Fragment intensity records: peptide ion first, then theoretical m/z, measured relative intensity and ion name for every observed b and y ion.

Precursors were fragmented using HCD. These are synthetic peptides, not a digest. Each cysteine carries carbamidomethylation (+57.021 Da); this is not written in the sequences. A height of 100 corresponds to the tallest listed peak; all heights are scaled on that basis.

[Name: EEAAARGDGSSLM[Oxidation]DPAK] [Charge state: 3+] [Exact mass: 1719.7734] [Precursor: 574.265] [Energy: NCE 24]
|m/z|Intensität %|Zuordnung|
|:-:|:-:|:-:|
|147.113|9|y(1)|
|259.092|18|b(2)|
|315.203|14|y(3)|
|345.678|11|y(6)²⁺|
|389.194|26|y(7)²⁺|
|430.230|7|y(4)|
|577.265|55|y(5)|
|625.296|22|y(12)²⁺|
|660.814|73|y(13)²⁺|
|685.326|6|b(7)|
|690.349|29|y(6)|
|696.333|57|y(14)²⁺|
|731.851|100|y(15)²⁺|
|777.381|40|y(7)|
$$$$

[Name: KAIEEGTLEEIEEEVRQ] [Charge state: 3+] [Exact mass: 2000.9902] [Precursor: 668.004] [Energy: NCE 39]
|m/z|Intensität %|Zuordnung|
|:-:|:-:|:-:|
|147.076|56|y(1)|
|200.139|6|b(2)|
|303.178|39|y(2)|
|313.223|13|b(3)|
|402.246|63|y(3)|
|442.266|9|b(4)|
|486.256|4|b(9)²⁺|
|531.289|40|y(4)|
|571.309|12|b(5)|
|628.330|10|b(6)|
|660.331|70|y(5)|
|729.378|36|b(7)|
|789.374|100|y(6)|
|842.462|31|b(8)|
|902.458|30|y(7)|
|971.504|23|b(9)|
|1031.500|12|y(8)|
|1100.547|25|b(10)|
|1160.543|6|y(9)|
$$$$

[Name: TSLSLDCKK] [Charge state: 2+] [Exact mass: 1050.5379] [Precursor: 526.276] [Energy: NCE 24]
|m/z|Intensität %|Zuordnung|
|:-:|:-:|:-:|
|147.113|7|y(1)|
|189.087|37|b(2)|
|275.208|2|y(2)|
|302.171|7|b(3)|
|332.178|1|y(5)²⁺|
|375.694|5|y(6)²⁺|
|389.203|9|b(4)|
|432.236|85|y(7)²⁺|
|435.238|18|y(3)|
|475.752|45|y(8)²⁺|
|502.287|2|b(5)|
|550.265|25|y(4)|
|617.314|7|b(6)|
|663.349|29|y(5)|
|750.381|100|y(6)|
|777.345|1|b(7)|
|863.466|53|y(7)|
|905.440|3|b(8)|
|950.498|7|y(8)|
$$$$

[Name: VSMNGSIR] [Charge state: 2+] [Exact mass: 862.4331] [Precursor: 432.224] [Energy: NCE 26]
|m/z|Intensität %|Zuordnung|
|:-:|:-:|:-:|
|175.119|6|y(1)|
|187.108|9|b(2)|
|288.203|1|y(2)|
|339.174|1|y(6)²⁺|
|375.235|1|y(3)|
|432.257|100|y(4)|
|546.299|21|y(5)|
|677.340|25|y(6)|
|764.372|33|y(7)|
$$$$